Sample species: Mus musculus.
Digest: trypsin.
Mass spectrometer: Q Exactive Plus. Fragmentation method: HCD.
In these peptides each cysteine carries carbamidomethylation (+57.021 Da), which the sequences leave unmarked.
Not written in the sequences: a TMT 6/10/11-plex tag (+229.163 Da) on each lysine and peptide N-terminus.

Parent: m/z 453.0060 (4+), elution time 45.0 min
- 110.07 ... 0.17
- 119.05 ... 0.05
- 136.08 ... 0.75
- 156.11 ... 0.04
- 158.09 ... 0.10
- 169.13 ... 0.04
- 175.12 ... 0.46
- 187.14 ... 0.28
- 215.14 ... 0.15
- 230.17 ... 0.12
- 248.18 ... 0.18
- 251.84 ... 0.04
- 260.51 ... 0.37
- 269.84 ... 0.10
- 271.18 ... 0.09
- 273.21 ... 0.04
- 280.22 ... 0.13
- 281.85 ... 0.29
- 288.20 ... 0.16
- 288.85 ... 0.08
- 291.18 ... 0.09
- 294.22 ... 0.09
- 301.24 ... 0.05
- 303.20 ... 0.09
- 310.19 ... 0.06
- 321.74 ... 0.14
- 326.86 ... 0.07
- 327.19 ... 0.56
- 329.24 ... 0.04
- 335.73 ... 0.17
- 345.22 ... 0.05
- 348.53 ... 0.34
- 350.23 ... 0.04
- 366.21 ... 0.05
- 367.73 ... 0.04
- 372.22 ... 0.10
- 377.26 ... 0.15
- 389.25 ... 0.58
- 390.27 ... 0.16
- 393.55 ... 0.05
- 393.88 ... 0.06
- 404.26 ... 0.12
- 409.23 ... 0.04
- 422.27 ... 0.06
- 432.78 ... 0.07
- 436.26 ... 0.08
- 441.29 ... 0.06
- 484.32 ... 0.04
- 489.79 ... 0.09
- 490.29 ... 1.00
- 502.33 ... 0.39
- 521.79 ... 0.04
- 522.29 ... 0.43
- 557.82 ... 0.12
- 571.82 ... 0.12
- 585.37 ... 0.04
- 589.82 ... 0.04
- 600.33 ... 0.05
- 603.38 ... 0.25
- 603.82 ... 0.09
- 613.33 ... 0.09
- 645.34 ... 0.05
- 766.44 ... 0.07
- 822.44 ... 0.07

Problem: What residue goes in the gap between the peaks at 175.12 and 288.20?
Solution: Peak-to-peak difference 113.08; matches leucine or isoleucine (L/I), residue mass 113.08.

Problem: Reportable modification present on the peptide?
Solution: Yes, the peptide carries oxidation on M2.

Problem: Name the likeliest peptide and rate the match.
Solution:
  KM(ox)HGDYTLTLR (98%)

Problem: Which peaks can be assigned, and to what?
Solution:
m/z 136.08: immonium Y
m/z 389.25: y3
m/z 175.12: y1
m/z 522.29: b5++
m/z 502.33: y4
m/z 348.53: b5+++
m/z 187.14: TL-CO internal
m/z 603.38: y5
m/z 110.07: immonium H
m/z 288.20: y2
m/z 215.14: TL internal
m/z 230.17: intact tag
m/z 158.09: y1-NH3
m/z 372.22: y3-NH3
m/z 294.22: b1++
m/z 271.18: y2-NH3
m/z 603.82: b6++
m/z 291.18: b3+++
m/z 436.26: b3++
m/z 766.44: y6
m/z 310.19: b4+++
m/z 645.34: b7-H2O++
m/z 585.37: y5-H2O
m/z 484.32: y4-H2O
m/z 367.73: b2++

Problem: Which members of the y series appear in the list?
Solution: y1, y2, y3, y4, y5 and y6.

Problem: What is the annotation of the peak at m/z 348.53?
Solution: m/z 348.53, ion b5+++, the first 5 residues (KMHGD), charge 3+.

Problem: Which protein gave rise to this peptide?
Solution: Phosphatidylinositol 3-kinase regulatory subunit alpha (Pik3r1, P26450), residues 363 to 373.

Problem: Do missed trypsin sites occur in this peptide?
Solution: It contains 1, located after K1.